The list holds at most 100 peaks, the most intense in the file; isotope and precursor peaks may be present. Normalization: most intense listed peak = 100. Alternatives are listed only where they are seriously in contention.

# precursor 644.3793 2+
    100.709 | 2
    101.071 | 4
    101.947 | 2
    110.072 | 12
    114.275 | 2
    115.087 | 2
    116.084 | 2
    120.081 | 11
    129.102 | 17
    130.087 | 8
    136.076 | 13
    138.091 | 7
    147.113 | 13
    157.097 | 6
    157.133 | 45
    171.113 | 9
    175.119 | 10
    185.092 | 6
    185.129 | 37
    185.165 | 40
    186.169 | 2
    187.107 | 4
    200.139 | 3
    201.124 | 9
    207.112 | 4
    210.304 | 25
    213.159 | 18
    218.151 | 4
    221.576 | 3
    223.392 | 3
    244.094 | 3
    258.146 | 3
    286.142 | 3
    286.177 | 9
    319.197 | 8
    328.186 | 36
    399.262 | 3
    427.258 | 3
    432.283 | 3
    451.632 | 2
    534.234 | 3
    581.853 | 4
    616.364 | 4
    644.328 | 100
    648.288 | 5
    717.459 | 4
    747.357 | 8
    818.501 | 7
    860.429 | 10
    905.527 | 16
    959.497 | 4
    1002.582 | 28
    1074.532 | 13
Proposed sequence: ALTPSTTLAITAK (very strong)
Mods: none
Molecular formula: C57H102N14O19
Calculated monoisotopic mass: 1286.7446 Da
Explained intensity: 36%
From protein: Aspartate aminotransferase (aspB, P53001)
Location: 9-21
Observed mass: 1286.744 Da
Termini: one end was not made by the enzyme
Order not fixed by the main ion series: A1-L2, T7-A9
What each peak is: 157.133 -> a2 | 185.129 -> b2 | 1002.582 -> y10 | 129.102 -> y1-H2O | 905.527 -> y9 | 147.113 -> y1 | 286.177 -> b3 | 201.124 -> y2-NH3 | 319.197 -> y3 | 130.087 -> y1-NH3 | 818.501 -> y8 | 717.459 -> y7 | 218.151 -> y2 | 399.262 -> internal TLAI | 286.142 -> internal TPS | 200.139 -> y2-H2O | 432.283 -> y4

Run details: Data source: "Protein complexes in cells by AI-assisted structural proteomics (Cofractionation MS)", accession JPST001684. This sample is of Bacillus subtilis subsp. subtilis str. 168 origin. Experimental condition: strain: 168. enzyme=trypsin. The instrument in this experiment was Q Exactive.